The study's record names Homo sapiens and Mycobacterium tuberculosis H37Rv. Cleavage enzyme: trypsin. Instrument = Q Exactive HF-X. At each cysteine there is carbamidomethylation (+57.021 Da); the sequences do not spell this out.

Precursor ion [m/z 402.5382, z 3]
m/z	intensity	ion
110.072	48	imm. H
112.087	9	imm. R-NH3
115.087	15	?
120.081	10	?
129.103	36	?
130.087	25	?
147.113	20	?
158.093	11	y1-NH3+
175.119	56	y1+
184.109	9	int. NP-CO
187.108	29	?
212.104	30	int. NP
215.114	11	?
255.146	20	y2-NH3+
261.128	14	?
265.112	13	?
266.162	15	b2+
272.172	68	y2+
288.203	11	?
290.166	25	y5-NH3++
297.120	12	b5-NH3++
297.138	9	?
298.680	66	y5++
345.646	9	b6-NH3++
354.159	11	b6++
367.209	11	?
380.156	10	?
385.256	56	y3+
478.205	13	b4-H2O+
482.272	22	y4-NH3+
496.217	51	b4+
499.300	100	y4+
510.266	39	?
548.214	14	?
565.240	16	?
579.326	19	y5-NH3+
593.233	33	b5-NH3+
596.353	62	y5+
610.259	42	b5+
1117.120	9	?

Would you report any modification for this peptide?
No, there is none to report.

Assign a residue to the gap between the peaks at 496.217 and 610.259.
A residue mass of 114.043, that of asparagine (N), matches the observed gap of 114.042.

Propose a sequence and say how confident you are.
HKDDNPNLPR 0.99